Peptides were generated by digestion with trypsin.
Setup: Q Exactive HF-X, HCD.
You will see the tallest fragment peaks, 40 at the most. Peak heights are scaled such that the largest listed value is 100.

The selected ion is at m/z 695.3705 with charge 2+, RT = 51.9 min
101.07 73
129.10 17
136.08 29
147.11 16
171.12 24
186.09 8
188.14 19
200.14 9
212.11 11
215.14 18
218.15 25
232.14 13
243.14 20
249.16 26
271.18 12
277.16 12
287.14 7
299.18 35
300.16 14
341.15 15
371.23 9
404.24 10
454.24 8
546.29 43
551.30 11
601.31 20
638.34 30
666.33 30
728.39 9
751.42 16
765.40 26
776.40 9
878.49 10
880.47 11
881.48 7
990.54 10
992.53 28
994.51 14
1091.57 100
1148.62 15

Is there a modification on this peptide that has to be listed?
Nope.

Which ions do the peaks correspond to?
mz,ion
101.07,Q immonium
129.10,y1-H2O
147.11,y1
171.12,b2
186.09,GQ internal
200.14,y2-H2O
212.11,PN internal
218.15,y2
271.18,a3
299.18,b3
341.15,PNE internal
454.24,PNEI internal
546.29,y9++
551.30,y4
601.31,y10-H2O++
638.34,y5
751.42,y6
880.47,y7
994.51,y8
1091.57,y9

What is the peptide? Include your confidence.
LGQPNEISFWAK - very high
Looks chimeric with: LEGVNLVYVGDGR (2+, m/z 695.88): y2 232.14, b2 243.14, b3 300.16, y6 666.33, y7 765.40, y8 878.49, y9 992.53, y11 1148.62